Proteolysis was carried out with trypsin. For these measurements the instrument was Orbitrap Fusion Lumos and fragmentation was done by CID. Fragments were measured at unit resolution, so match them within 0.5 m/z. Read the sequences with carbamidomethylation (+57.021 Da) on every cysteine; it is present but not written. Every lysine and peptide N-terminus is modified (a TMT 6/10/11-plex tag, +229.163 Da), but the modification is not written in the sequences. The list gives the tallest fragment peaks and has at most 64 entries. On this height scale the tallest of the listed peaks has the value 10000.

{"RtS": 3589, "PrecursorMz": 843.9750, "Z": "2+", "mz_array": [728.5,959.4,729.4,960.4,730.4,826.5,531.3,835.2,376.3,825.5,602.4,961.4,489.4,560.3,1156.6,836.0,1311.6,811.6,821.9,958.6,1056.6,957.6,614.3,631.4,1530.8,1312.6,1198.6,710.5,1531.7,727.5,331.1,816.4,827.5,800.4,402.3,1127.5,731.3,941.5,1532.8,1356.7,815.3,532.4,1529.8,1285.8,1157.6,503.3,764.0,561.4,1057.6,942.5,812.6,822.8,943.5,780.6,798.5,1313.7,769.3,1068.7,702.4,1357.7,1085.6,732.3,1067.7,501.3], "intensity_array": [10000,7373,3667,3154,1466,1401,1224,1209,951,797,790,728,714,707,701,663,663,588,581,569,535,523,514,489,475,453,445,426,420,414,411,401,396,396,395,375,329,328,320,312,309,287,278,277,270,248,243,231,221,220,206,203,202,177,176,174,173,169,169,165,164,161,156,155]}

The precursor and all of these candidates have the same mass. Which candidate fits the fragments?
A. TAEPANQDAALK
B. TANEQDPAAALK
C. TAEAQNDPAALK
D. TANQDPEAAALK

Choose C, TAEAQNDPAALK. How many b and y ions does each candidate match? 15 for A, 13 for B, 20 for C and 13 for D.

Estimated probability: 99%
Peak labels: 331.1 b1 | 376.3 y1 | 402.3 b2 | 489.4 y2 | 503.3 a3 | 531.3 b3 | 532.4 b3 13C | 560.3 y3 | 561.4 y3 13C | 602.4 b4 | 614.3 y4-NH3 | 631.4 y4 | 702.4 a5 | 710.5 y5-H2O | 728.5 y5 | 729.4 y5 13C | 730.4 b5 | 731.3 b5 13C | 816.4 a6 | 825.5 y6-H2O | 826.5 y6-NH3 or b6-H2O | 835.2 precursor-H2O++ | 941.5 b7-H2O | 957.6 y7 | 959.4 b7 | 960.4 b7 13C | 1056.6 b8 | 1057.6 b8 13C | 1067.7 y8-H2O | 1085.6 y8 | 1127.5 b9 | 1156.6 y9 | 1157.6 y9 13C | 1198.6 b10 | 1285.8 y10 | 1311.6 b11 | 1312.6 b11 13C | 1356.7 y11 | 1357.7 y11 13C